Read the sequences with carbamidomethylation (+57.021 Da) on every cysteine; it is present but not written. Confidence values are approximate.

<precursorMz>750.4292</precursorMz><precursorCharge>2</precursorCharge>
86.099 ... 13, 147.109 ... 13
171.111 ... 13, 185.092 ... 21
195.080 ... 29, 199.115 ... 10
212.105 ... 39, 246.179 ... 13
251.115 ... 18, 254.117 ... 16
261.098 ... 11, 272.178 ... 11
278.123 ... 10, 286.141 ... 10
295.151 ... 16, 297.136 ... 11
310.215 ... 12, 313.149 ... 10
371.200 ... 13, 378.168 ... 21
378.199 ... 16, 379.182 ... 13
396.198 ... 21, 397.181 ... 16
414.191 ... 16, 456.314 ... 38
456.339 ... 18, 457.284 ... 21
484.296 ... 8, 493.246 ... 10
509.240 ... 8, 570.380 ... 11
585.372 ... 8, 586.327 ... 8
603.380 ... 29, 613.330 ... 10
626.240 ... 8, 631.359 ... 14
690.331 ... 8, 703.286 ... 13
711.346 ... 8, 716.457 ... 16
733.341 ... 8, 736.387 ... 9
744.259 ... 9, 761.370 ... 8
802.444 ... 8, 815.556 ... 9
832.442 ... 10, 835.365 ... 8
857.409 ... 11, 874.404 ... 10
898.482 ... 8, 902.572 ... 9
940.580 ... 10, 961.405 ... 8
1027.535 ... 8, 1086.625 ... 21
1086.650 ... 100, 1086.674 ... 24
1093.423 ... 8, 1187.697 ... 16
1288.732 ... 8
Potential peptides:
1. NPTTPSSVIFPLVK | 0.99
Modifications: none | Elemental formula: C70H114N16O20 | Calculated mass: 1498.8395 Da | Mass error: +2.9 ppm | Intensity explained: 32% | Bond coverage: 8 of 13 | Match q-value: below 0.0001 | Source protein: Mis18-binding protein 1 (MIS18BP1, Q6P0N0) | Taxon: Homo sapiens
Assignments:
y_2	246.179
y_4	456.314
y_5	603.380
y_6	716.457
y_8	902.572
y_10	1086.650
y_11	1187.697
y_12	1288.732
b_2	212.105
b_3	313.149
b_4	414.191
b_5-H2O	493.246

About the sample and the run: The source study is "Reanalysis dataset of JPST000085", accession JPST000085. Sample from Homo sapiens. Experimental condition: strain: 585A1 induced pluripotent stem cell line; material: cells. Enzyme used for proteolysis: trypsin. The experiment used TripleTOF 5600 as its mass spectrometer.